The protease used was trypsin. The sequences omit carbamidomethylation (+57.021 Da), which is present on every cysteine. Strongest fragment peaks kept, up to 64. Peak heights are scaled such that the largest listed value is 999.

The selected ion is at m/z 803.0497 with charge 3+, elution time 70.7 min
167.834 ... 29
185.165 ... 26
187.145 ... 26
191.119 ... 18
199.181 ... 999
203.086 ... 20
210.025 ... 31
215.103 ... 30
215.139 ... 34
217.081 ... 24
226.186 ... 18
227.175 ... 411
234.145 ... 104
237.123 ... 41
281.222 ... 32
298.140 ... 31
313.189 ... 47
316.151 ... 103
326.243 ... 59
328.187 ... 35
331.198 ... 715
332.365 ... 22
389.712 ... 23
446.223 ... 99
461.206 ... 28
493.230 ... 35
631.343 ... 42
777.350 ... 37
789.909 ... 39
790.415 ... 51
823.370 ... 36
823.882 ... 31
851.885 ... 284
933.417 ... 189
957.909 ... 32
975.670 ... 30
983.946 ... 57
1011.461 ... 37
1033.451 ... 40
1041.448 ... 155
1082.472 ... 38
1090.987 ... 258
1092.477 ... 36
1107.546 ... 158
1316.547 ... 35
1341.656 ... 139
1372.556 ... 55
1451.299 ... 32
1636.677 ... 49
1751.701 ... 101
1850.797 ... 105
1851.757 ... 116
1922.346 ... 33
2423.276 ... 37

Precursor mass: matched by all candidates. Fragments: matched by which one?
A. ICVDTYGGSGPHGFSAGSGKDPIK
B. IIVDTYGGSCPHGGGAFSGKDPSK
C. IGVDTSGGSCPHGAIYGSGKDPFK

Answer: B
Counting the matched b and y ions gives 0 for A, 14 for B and 1 for C.

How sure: 0.99
Annotation: 199.181 a2+ | 331.198 y3+ | 227.175 b2+ | 851.885 y18++ | 1090.987 y22++ | 933.417 y19++ | 1107.546 y12+ | 1041.448 y21++ | 1341.656 y14+ | 234.145 y2+ | 316.151 int. VDT | 446.223 y4+ | 326.243 b3+ | 983.946 y20++ | 313.189 y3-H2O+ | 631.343 y6+ | 1082.472 y22-NH3++ | 823.370 y17++ | 328.187 int. IVD | 298.140 int. VDT-H2O | 215.103 y4-NH3++ | 217.081 int. DT